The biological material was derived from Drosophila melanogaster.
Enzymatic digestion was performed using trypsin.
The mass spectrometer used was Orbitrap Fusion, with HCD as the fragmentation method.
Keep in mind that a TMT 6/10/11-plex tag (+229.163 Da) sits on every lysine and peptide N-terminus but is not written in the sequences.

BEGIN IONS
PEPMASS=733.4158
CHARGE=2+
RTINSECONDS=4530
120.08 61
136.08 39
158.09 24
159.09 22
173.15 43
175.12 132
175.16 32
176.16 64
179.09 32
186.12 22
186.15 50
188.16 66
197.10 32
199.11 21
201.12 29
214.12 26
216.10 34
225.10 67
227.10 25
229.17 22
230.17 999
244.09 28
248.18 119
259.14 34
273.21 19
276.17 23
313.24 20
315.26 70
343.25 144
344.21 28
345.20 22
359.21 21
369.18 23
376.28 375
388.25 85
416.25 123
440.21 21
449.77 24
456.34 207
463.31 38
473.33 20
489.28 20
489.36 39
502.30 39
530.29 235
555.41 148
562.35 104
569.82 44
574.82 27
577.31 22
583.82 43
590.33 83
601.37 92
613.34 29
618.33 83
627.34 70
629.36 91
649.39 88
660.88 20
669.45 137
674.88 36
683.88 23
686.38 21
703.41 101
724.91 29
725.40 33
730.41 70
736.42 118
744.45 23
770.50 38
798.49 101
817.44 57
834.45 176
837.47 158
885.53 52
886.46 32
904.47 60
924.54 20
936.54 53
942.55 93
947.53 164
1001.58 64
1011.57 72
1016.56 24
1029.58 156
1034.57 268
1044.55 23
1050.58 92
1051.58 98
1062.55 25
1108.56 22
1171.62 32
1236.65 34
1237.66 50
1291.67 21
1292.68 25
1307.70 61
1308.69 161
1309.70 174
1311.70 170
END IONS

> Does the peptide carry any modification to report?
The answer is no.

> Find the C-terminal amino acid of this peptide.
Lysine, symbol K.

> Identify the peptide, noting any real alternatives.
WNVTSSWK
P(correct): 0.99

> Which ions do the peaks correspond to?
imm. W 159.09
tag ion 230.17
y1 376.28
a1 388.25
b1 416.25
a2 502.30
b2 530.29
y2 562.35
a3 601.37
b3 629.36
y3 649.39
precursor-NH3^2 724.91
precursor-NH3^2 13C 725.40
b4 730.41
y4 736.42
b5 817.44
y5 837.47
b6-H2O 886.46
b6 904.47
y6 936.54
y7 1050.58
y7 13C 1051.58

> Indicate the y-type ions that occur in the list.
y1, y2, y3, y4, y5, y6 and y7.